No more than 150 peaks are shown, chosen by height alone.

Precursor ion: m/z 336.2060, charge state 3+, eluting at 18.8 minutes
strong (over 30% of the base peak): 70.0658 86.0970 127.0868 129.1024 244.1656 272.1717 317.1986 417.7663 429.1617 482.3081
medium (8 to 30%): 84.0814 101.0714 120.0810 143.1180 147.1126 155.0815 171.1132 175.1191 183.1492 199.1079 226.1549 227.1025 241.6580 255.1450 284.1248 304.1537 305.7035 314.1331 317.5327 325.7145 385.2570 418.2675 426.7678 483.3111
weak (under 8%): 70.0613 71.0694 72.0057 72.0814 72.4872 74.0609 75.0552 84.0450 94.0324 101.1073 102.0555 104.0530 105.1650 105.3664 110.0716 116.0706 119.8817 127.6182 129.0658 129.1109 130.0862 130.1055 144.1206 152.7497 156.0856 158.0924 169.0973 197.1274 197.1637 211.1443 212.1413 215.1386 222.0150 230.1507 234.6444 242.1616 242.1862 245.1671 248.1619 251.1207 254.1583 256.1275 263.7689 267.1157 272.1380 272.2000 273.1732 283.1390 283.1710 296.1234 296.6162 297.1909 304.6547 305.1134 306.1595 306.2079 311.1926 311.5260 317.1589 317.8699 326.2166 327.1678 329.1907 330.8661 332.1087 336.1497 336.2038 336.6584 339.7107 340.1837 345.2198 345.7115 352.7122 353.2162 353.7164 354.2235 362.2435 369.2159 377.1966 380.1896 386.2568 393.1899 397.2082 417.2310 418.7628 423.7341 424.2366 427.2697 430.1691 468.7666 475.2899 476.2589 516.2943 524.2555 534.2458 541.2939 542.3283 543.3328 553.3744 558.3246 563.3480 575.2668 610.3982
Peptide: GPELKPIPR (very strong, 99%)
Mods: none
Bonds covered: 8 of 8
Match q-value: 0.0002
Observed mass: 1005.596 Da
Identified fragments: 70.0658 imm P | 71.0694 imm P 13C | 84.0450 imm E-H2O | 84.0814 imm K-NH3 | 86.0970 imm L/I | 101.1073 imm K | 102.0555 imm E | 127.0868 a2 | 155.0815 b2 | 156.0856 b2 13C | 158.0924 y1-NH3 | 175.1191 y1 | 183.1492 internal-PI-CO | 199.1079 internal-PE-CO | 211.1443 internal-PI | 226.1549 internal-KP | 227.1025 internal-PE | 241.6580 y4++ | 242.1616 y4++ 13C | 242.1862 internal-LK | 255.1450 y2-NH3 | 256.1275 a3 | 272.1717 y2 | 273.1732 y2 13C | 284.1248 b3 | 297.1909 y5-NH3++ | 305.7035 y5++ | 306.2079 y5++ 13C | 317.1986 y8+++ | 317.5327 y8+++ 13C | 317.8699 y8+++ 13C2 | 336.2038 parent+++ | 340.1837 internal-PEL | 362.2435 y6++ | 369.2159 a4 | 385.2570 y3 | 386.2568 y3 13C | 397.2082 b4 | 417.7663 y7-H2O++ | 418.2675 y7-H2O++ 13C | 426.7678 y7++ | 427.2697 y7++ 13C | 475.2899 y8++ | 482.3081 y4 | 483.3111 y4 13C | 610.3982 y5

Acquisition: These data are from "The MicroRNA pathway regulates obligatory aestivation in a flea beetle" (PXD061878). The sample was sourced from Psylliodes chrysocephalus. Experimental condition: material: whole body, adult females (pool of 4). The proteins were cleaved with trypsin. Data were collected with HCD fragmentation on Q Exactive.